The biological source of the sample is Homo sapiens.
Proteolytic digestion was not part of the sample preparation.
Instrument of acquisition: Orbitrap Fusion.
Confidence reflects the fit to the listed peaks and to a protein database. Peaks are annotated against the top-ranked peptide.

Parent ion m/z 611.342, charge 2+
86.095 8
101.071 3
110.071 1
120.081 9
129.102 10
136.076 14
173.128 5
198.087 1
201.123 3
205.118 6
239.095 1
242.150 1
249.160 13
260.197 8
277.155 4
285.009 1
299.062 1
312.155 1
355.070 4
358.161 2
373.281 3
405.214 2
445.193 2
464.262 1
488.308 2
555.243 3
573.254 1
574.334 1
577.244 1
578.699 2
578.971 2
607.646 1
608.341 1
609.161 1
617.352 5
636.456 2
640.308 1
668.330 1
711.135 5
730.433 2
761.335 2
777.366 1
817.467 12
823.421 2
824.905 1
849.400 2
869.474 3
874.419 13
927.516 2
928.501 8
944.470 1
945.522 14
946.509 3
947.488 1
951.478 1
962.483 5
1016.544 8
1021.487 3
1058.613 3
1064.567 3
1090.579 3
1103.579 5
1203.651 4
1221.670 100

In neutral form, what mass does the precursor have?
Evaluating 2 × (m/z − 1.00728) gives 1220.669 Da.

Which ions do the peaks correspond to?
y2 +KL = 260.197, y3 +I = 373.281, y4 +D = 488.308, y5 +E = 617.352, y6 +I = 730.433, y7 +S = 817.467, y8 +Q = 945.522, y9 +L = 1058.613, b2 +YL = 277.155, b3 +Q = 405.214, b7 = 849.400, b8 +I = 962.483, b9 +K = 1090.579, y8-H2O = 927.516, y8-NH3 = 928.501, y8-H2O++ = 464.262, b8-H2O = 944.470, a2 = 249.160, parent = 1221.670, internal IED = 358.161, internal SIED = 445.193, imm. L/I = 86.095, imm. Q = 101.071, imm. Y = 136.076

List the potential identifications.
  YLQSIEDIKL [99%]
Likely co-fragmented peptide: GVLQDKDLFSV, 2+, precursor 610.83. Ions: y2 = 205.118, y7 = 823.421, b8 = 869.474, y8 = 951.478, b9 = 1016.544, y9 = 1064.567, b10 = 1103.579